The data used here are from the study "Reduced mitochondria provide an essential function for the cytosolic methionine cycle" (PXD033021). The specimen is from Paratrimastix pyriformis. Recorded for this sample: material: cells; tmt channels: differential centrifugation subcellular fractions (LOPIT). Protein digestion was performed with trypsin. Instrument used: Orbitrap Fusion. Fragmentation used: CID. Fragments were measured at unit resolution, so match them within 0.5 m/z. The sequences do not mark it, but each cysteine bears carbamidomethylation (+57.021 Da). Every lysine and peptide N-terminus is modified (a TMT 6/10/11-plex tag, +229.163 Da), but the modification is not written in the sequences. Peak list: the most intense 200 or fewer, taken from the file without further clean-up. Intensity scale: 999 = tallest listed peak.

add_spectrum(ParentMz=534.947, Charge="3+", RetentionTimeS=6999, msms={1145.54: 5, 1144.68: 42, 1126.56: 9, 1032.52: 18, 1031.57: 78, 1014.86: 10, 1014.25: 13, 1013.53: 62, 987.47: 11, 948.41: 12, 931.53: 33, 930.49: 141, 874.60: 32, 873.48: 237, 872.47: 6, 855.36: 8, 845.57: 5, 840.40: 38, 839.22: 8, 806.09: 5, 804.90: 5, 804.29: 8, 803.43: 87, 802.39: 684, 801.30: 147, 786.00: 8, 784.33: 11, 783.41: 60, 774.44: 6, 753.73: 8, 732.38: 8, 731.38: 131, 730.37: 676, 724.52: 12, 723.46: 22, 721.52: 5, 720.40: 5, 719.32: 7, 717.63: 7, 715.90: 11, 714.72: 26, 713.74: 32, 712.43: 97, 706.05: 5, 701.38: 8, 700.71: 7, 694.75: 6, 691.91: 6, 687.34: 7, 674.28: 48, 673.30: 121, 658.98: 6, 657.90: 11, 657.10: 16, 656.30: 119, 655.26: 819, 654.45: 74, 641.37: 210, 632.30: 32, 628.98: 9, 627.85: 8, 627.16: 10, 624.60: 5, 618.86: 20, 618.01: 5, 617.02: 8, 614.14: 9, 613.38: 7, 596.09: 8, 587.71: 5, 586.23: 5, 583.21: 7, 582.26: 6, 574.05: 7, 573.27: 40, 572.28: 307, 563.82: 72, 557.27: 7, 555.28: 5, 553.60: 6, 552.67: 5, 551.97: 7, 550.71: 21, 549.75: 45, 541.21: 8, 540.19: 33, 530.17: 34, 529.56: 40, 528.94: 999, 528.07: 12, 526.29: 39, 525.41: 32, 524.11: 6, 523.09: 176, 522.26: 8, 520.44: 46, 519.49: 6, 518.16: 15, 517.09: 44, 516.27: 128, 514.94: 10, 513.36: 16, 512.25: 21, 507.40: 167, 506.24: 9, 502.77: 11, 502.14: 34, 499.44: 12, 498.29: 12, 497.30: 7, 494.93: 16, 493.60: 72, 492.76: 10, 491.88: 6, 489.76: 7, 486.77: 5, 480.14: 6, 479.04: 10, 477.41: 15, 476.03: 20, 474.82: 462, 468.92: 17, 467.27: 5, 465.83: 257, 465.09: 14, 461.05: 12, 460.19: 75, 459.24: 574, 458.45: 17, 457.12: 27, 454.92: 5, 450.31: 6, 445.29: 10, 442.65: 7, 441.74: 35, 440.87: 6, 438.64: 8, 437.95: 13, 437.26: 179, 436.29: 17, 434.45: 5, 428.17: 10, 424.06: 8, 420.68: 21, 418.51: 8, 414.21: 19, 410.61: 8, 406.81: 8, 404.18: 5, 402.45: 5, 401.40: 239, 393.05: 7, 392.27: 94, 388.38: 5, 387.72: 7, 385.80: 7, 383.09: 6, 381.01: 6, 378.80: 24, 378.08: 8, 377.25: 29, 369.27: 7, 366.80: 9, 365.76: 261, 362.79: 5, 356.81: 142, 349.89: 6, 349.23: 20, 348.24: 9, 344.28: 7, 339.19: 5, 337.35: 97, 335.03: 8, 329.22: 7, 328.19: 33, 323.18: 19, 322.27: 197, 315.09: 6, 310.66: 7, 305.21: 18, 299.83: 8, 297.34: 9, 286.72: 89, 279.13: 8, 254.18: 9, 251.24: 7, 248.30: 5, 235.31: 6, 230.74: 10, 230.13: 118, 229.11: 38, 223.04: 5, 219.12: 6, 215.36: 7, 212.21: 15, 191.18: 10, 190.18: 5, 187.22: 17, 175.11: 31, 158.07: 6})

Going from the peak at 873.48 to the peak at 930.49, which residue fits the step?
The two peaks differ by 57.01; this matches glycine (G), residue mass 57.02.

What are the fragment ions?
- 528.94: precursor-H2O³⁺
- 655.26: b3
- 802.39: b4
- 730.37: y6
- 459.24: y3
- 474.82: y8²⁺
- 572.28: y4
- 365.76: y6²⁺
- 465.83: b6²⁺ or y8-H2O²⁺
- 401.40: y7²⁺
- 873.48: b5
- 641.37: b9²⁺
- 322.27: y2
- 437.26: b5²⁺
- 507.40: b7-H2O²⁺
- 801.30: y7
- 356.81: y6-H2O²⁺
- 930.49: b6
- 731.38: y6 13C
- 516.27: b7²⁺
- 673.30: y5
- 656.30: b3 13C
- 230.13: y3²⁺
- 712.43: y6-H2O
- 337.35: y5²⁺
- 392.27: y7-H2O²⁺
- 286.72: y4²⁺
- 803.43: b4 13C
- 1031.57: b7
- 460.19: y3 13C
- 563.82: b8-H2O²⁺
- 1013.53: b7-H2O
- 674.28: y5 13C
- 1144.68: b8
- 573.27: y4 13C
- 540.19: b2
- 931.53: b6 13C
- 874.60: b5 13C
- 175.11: y1
- 377.25: b1
- 512.25: a2
- 349.23: a1
- 1032.52: b7 13C
- 378.08: b1 13C
- 541.21: b2 13C
- 1145.54: b8 13C

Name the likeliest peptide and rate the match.
FYDFAGTLHFR (prob. 99%)

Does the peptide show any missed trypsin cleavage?
Missed sites: 0.

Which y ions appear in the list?
y1, y2, y3, y4, y5, y6, y7 and y8.

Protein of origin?
Sister chromatid cohesion protein (PAPYR_11851, A0ABQ8U2Y3), residues 2356 to 2366.